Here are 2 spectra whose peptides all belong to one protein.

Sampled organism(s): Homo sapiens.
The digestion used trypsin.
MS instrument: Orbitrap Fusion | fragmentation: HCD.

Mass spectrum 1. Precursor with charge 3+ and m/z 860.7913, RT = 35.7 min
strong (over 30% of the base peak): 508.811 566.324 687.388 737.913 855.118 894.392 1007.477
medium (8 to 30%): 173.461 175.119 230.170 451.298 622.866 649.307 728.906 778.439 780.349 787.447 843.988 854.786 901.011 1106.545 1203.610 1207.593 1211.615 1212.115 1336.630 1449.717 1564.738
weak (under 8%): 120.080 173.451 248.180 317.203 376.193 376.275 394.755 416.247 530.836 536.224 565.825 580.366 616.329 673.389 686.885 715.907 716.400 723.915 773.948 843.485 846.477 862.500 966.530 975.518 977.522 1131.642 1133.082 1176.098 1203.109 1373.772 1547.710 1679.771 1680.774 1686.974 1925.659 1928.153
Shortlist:
1) [TMT6plex]-SNK[TMT6plex]IDDIETVINMLC[Carbamidomethyl]NSR (0.99)
Fragment ions: b6++ = 566.324, b5++ = 508.811, b9++ = 737.913, b8++ = 687.388, y7 = 894.392, y8 = 1007.477, precursor-NH3+++ = 855.118, b10++ = 787.447, y12 = 1449.717, b9-H2O++ = 728.906, y10 = 1207.593, y13 = 1564.738, b12++ = 901.011, whole tag = 230.170, b11++ = 843.988, y11 = 1336.630, b7++ = 622.866, precursor-H2O+++ = 854.786, y9 = 1106.545, b10-H2O++ = 778.439, y5 = 649.307, y6 = 780.349, y1 = 175.119, b4++ = 451.298, y4 = 536.224, b3++ = 394.755, b13++ = 966.530, y14 13C = 1680.774, b6 = 1131.642, y14 = 1679.771, y3 = 376.193, b8 = 1373.772, y13-NH3 = 1547.710, b11 = 1686.974, b1 = 317.203

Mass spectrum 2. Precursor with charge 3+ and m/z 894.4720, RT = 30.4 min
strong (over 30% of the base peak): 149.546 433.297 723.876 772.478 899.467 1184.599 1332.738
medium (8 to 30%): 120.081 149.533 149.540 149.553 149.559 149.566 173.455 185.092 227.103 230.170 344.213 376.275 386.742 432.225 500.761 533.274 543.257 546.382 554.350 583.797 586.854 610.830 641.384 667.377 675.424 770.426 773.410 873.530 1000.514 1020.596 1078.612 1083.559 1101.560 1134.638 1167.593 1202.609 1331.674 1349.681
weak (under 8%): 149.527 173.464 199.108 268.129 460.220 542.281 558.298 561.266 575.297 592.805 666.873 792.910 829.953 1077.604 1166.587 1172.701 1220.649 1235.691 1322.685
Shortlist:
1) [TMT6plex]-NPISEETTTFPTGGFTPEIGK[TMT6plex] (0.99)
Fragment ions: y5 = 772.478, y11 = 1332.738, y2 = 433.297, b9-H2O = 1184.599, b6 = 899.467, F immonium = 120.081, y1 = 376.275, b5 = 770.426, b3 = 554.350, whole tag = 230.170, y6 = 873.530, y3 = 546.382, b7 = 1000.514, b10-H2O = 1331.674, b9 = 1202.609, b1 = 344.213, y9 = 1134.638, internal PE = 227.103, b10 = 1349.681, b4 = 641.384, b8 = 1101.560, y5++ = 386.742, b8-H2O = 1083.559, y7 = 1020.596, y4 = 675.424, internal PTGGFT = 561.266, internal PT = 199.108, internal PTGGF = 460.220, y11++ = 666.873, y10 = 1235.691

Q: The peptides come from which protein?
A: Sperm equatorial segment protein 1 (SPESP1, Q6UW49).

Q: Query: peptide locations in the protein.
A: NPISEETTTFPTGGFTPEIGK (92-112), SNKIDDIETVINMLCNSR (290-307).

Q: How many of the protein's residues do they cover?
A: They cover 39 of 350 residues (11%).